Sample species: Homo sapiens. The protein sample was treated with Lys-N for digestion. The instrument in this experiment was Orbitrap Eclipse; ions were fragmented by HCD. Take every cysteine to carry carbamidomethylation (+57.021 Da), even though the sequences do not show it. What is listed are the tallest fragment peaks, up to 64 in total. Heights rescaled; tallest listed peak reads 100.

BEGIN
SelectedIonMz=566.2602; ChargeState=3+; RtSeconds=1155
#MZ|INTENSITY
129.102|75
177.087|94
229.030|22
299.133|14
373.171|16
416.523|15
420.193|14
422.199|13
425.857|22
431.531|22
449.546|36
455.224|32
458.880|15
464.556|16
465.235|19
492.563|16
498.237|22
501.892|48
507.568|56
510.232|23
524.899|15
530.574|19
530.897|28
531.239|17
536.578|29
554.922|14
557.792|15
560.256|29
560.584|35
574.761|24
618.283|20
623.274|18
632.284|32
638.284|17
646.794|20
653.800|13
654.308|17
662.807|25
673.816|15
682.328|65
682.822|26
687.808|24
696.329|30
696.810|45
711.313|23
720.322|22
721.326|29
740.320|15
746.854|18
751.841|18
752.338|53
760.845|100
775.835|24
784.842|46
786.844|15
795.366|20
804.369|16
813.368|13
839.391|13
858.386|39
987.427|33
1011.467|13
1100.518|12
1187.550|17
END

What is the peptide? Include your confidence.
1. KEDHSLEHRCVESA [confident]

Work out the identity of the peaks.
ion	m/z
y2	177.087
b5++	299.133
b3	373.171
b7++	420.193
b4	510.232
precursor-H2O+++	560.256
precursor-NH3+++	560.584
b10-NH3++	638.284
b10++	646.794
y11-H2O++	653.800
y11-H2O++ isotope	654.308
y11++	662.807
b11-NH3++	687.808
b11++	696.329
y12-H2O++	711.313
y12++	720.322
y6	721.326
b12-H2O++	751.841
b12-NH3++	752.338
b12++	760.845
y13-H2O++	775.835
y13++	784.842
b13-H2O++	795.366
b13++	804.369
b7	839.391
y7	858.386
y8	987.427
y9	1100.518
y10	1187.550

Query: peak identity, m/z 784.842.
Identity of m/z 784.842: y13++ - the last 13 residues (EDHSLEHRCVESA), charge 2+.